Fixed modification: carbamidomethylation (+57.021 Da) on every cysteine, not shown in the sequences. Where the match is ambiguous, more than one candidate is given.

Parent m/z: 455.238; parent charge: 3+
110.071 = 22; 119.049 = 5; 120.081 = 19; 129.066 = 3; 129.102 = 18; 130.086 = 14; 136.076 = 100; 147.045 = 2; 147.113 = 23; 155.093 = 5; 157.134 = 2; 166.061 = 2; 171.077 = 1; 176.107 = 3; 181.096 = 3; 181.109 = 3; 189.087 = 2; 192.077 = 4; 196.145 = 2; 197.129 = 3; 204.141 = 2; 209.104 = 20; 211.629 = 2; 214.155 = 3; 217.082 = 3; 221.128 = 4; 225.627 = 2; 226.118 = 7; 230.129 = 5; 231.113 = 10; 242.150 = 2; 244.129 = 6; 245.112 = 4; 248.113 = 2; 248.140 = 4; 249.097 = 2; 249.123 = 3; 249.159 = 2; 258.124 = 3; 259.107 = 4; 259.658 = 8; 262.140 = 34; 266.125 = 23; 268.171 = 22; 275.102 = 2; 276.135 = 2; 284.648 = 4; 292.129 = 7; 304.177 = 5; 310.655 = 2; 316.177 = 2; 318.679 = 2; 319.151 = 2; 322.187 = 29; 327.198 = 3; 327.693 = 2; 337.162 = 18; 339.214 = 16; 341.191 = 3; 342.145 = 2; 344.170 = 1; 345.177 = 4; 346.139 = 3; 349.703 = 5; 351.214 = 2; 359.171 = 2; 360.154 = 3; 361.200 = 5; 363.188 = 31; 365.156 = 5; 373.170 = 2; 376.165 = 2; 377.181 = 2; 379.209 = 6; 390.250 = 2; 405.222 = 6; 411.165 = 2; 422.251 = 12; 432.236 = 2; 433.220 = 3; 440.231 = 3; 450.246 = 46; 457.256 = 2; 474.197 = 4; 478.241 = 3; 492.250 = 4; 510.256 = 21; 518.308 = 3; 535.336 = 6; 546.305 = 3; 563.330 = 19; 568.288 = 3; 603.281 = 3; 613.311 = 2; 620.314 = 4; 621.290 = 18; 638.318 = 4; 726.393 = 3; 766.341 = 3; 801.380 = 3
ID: LAHQIYQFTDK, 99%
Modifications: none
Chemical formula: C63H94N16O18
Explained intensity: 74%
Bonds covered: 8 of 10
Measured neutral mass: 1362.692 Da
Order not shown by the fragments: L1-H3
Ions assigned: Imm-H = 110.071; Imm-F = 120.081; y1-H2O = 129.102; y1-NH3 = 130.086; Imm-Y = 136.076; y1 = 147.113; a2 = 157.134; internal AH-CO = 181.109; internal TD-CO = 189.087; internal AH = 209.104; internal QI-CO = 214.155; internal TD = 217.082; internal FT-CO = 221.128; b4^2+ = 225.627; internal FT-H2O = 231.113; internal QI = 242.150; y2-H2O = 244.129; y2-NH3 = 245.112; internal QF-CO = 248.140; internal FT = 249.123; y2 = 262.140; internal HQ = 266.125; internal QF = 276.135; internal YQ = 292.129; b3-H2O = 304.177; y5-H2O^2+ = 310.655; b3 = 322.187; internal AHQ = 337.162; y3-H2O = 345.177; internal QFT-H2O = 359.171; y3 = 363.188; internal QFT = 377.181; internal HQI = 379.209; a4 = 422.251; b4-H2O = 432.236; b4-NH3 = 433.220; b4 = 450.246; y4-H2O = 492.250; y4 = 510.256; a5 = 535.336; b5-NH3 = 546.305; b5 = 563.330; y5-NH3 = 621.290; y5 = 638.318; b6 = 726.393; y6 = 801.380

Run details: Sample details: run type: standard. These are HCD spectra. Origin: chemical peptide synthesis.